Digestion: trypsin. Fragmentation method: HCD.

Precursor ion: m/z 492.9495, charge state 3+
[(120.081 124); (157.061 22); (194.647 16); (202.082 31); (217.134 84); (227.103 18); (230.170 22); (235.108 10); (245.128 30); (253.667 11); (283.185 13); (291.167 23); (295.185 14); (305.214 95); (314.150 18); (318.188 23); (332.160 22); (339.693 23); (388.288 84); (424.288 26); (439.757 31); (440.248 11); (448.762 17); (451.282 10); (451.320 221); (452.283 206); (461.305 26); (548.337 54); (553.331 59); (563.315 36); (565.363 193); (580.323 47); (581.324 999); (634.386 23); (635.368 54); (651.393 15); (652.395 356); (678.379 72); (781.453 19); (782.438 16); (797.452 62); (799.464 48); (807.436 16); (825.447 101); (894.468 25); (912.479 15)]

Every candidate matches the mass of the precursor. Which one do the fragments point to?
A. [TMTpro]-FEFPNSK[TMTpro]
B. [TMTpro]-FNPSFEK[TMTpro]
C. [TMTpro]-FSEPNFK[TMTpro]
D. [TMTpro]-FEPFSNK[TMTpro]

The answer is [TMTpro]-FEPFSNK[TMTpro], option D. Count the b and y ions that match: 6 for A, 2 for B, 2 for C and 11 for D.

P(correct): 99%
What each peak is:
120.08 imm. F
202.08 int SN
217.13 int PF-CO
227.10 int EP
235.11 int FS
245.13 int PF
283.19 y2++
305.21 cleaved tag
314.15 int PFS-H2O
318.19 y3-NH3++
332.16 int PFS
424.29 a1
439.76 y5-H2O++
440.25 y5-NH3++
448.76 y5++
451.32 y1
452.28 b1
548.34 y2-NH3
553.33 a2
563.32 b2-H2O
565.36 y2
581.32 b2
634.39 y3-H2O
635.37 y3-NH3
652.40 y3
678.38 b3
781.45 y4-H2O
782.44 y4-NH3
797.45 a4
799.46 y4
807.44 b4-H2O
825.45 b4
894.47 b5-H2O
912.48 b5